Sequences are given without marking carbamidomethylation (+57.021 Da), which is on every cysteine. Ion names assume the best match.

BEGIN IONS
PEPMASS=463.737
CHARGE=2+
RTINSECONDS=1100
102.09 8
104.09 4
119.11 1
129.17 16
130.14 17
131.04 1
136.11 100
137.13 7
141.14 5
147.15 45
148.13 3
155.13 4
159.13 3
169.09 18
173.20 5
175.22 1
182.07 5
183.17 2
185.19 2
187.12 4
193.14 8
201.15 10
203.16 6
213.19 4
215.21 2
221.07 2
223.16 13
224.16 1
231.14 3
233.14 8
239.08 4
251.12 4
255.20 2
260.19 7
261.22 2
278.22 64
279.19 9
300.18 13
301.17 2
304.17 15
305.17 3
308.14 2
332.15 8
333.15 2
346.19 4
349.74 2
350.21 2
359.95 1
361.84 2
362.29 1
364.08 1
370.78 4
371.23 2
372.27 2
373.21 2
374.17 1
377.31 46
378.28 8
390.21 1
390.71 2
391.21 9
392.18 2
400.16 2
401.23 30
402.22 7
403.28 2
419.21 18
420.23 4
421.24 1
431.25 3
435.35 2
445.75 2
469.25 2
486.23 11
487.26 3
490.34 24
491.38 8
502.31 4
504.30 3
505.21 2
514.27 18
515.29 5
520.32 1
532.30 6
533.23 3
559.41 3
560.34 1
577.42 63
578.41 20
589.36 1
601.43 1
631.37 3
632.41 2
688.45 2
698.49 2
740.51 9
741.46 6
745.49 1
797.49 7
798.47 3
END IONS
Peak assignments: 147.15 y1; 278.22 y2; 377.31 y3; 490.34 y4; 577.42 y5; 740.51 y6; 797.49 y7; 187.12 b2; 350.21 b3; 129.17 y1-H2O; 130.14 y1-NH3; 260.19 y2-H2O; 559.41 y5-H2O; 169.09 b2-H2O; 332.15 b3-H2O; 419.21 b4-H2O; 532.30 b5-H2O; 631.37 b6-H2O; 102.09 a1; 159.13 a2; 104.09 imm(M); 136.11 imm(Y); 378.28 y3 iso1; 420.23 b4-H2O iso1; 491.38 y4 iso1; 533.23 b5-H2O iso1; 578.41 y5 iso1; 741.46 y6 iso1; 798.47 y7 iso1
First choice: EGYSLVMK (99%)
Calculated mass: 925.4579 Da | Bond coverage: 7 of 7 | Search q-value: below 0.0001 | From protein: Periplasmic ligand-binding sensor protein (Nmar_0363, A9A475) | Protein positions: 494-501 | Measured neutral mass: 925.459 Da

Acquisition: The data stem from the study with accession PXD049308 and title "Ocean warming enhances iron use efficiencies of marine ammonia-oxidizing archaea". Source organism: Nitrosopumilus maritimus SCM1. Sample details: strain: SCM1; material: whole cells; medium: trace metal clean medium with 1 mM ammonia. The peptides come from proteins digested with trypsin. MS instrument: Orbitrap Fusion. Expect fragment mass errors of up to 0.5 m/z.